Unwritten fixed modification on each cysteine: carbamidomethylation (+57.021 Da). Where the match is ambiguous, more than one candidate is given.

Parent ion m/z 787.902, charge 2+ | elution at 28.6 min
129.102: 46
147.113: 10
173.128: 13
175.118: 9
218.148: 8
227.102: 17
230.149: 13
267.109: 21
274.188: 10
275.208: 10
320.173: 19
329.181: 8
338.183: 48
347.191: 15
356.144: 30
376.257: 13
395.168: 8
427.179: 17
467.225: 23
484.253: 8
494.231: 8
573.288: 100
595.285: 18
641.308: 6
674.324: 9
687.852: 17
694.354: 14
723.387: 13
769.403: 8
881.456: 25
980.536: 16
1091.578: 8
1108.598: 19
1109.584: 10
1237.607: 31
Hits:
  SIHEQVSSTTETKK [99%]
Modifications: none
Calculated mass: 1573.7948 Da
Intensity explained: 58%
Cleavages seen: 8 of 13
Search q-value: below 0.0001
Protein: Titin (Ttn, A0A8I5ZUN3)
Neutral mass: 1573.789 Da
Residues whose order the peaks leave open: S1-I2, S7-E11
Peaks accounted for: y1 = 147.11, y2 = 275.21, y3 = 376.26, y8 = 881.46, y9 = 980.54, y10 = 1108.60, y11 = 1237.61, y12++ = 687.85, b3 = 338.18, b4 = 467.23, b5 = 595.29, b6 = 694.35, y1-H2O = 129.10, y10-NH3 = 1091.58, b3-H2O = 320.17, a2 = 173.13, internal TK = 230.15, internal HE = 267.11, internal HEQ = 395.17

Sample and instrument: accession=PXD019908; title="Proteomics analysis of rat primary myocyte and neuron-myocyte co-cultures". The sample analysed here came from Rattus norvegicus. The study asks how sympathetic neurons affect cardiomyocyte network dynamics and conduction, using neonatal rat cardiomyocyte monocultures and sympathetic stellate neuron–cardiomyocyte co-cultures. Label-free proteomics compared co-cultures with myocyte monocultures. Only the co-culture runs are in this set. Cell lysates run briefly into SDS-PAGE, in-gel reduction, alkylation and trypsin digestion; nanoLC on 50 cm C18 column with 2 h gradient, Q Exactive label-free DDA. For digestion, trypsin was used. Acquisition was done on Q Exactive.